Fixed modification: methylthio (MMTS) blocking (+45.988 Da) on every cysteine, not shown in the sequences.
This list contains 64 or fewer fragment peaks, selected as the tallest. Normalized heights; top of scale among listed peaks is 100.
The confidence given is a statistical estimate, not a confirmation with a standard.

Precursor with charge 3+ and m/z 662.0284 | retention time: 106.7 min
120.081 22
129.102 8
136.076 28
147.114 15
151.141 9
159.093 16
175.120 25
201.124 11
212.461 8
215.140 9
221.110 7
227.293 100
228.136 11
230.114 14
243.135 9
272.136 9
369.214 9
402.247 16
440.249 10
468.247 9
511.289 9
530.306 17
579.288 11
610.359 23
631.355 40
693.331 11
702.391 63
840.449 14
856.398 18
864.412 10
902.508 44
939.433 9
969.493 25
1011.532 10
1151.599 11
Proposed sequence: APLSAAVTEEISLATQLNR (almost certain, 99%)
Modified residues: none | Monoisotopic mass: 1983.0637 Da | Precursor error: -0.2 ppm | Intensity explained: 56% | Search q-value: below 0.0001 | From protein: (thale cress) hypothetical protein (At1g27090, A0A178W3A8)
Fragment matches: 175.120 (y1); 402.247 (y3); 530.306 (y4); 631.355 (y5); 702.391 (y6); 902.508 (y8); 369.214 (b4); 440.249 (b5); 511.289 (b6); 610.359 (b7); 840.449 (b9); 969.493 (b10); 272.136 (y2-NH3); 1151.599 (b12-H2O); 201.124 (internal LS); 215.140 (internal EI-CO); 228.136 (internal LN); 230.114 (internal TQ); 243.135 (internal EI)

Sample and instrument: Source species: Arabidopsis thaliana. The study tests whether the nine ATG8 isoforms of Arabidopsis thaliana have specialised functions, using a nonuple atg8 mutant complemented with single isoforms. Proximity labelling proteomics (TurboID fused to ATG8A or ATG8H, with TurboID alone as control) in seedlings under nitrogen starvation or control medium identifies isoform-specific interactors. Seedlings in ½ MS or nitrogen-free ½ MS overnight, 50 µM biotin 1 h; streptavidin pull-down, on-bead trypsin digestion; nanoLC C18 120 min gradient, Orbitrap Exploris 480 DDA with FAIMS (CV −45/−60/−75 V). Recorded for this sample: strain: Col-0; material: seedlings, 7-day-old; extract: streptavidin pull-down of biotinylated proteins, on-bead trypsin digest. Protein cleavage by trypsin. How were the spectra acquired? On Orbitrap Exploris 480, using HCD.